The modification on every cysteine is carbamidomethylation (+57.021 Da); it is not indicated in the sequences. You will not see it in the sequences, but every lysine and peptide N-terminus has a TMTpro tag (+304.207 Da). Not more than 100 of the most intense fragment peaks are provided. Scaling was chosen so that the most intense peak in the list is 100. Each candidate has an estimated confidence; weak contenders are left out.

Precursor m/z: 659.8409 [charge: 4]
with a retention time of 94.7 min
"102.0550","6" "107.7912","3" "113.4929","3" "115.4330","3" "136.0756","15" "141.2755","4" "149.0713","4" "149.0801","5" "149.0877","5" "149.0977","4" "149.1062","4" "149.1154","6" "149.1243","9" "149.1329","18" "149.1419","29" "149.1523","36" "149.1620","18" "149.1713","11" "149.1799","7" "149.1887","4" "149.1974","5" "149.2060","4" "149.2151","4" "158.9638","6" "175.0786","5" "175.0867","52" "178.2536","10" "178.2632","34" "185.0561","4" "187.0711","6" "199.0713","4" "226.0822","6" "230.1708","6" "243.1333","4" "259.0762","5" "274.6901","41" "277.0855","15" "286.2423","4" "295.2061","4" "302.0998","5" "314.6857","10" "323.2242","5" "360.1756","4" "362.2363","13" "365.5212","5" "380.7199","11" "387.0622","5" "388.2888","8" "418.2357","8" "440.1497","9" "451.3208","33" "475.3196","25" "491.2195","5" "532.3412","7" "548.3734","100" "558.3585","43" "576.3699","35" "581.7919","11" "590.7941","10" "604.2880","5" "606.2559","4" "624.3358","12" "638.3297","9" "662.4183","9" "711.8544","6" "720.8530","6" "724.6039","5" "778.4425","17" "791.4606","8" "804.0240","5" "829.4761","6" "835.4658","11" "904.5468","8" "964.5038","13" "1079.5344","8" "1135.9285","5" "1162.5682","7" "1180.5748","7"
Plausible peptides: {"GITW[+15.9949]GEDTLM[+15.9949]EYLENPK": 0.90}
Modifications: oxidation on W4 and oxidation on M10
Molecular formula: C105[13C]14H184N22[15N]4O38S
Monoisotopic mass: 2635.3337 Da
Error: +0.3 ppm
Bonds covered: 13 of 16
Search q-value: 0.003
Protein: Cytochrome c, somatic (Cycs, P62897)
Residues: 57-73
Protein's organism: Mus musculus
Observed mass: 2635.334 Da
Residues the ladder does not order: L9-Y12
Peak labels: immonium E 102.0550 | immonium Y 136.0756 | internal GE 187.0711 | internal LE 243.1333 | internal M[+15.9949]E-H2O 259.0762 | y2^2+ 274.6901 | internal M[+15.9949]E 277.0855 | internal GED 302.0998 | b1 362.2363 | internal M[+15.9949]EY 440.1497 | y1 451.3208 | b2 475.3196 | internal TLM[+15.9949]E 491.2195 | y2 548.3734 | b3-H2O 558.3585 | b3 576.3699 | y3 662.4183 | b4 778.4425 | y4 791.4606 | b5 835.4658 | y5 904.5468 | b6 964.5038 | b7 1079.5344 | b8-H2O 1162.5682 | b8 1180.5748

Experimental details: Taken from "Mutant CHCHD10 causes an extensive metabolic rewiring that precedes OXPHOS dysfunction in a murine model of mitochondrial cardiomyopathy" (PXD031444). Source organism: Mus musculus. Experimental condition: material: heart. The peptides come from proteins digested with trypsin. The peptide ions were fragmented by HCD; the mass spectrometer was Orbitrap Fusion Lumos.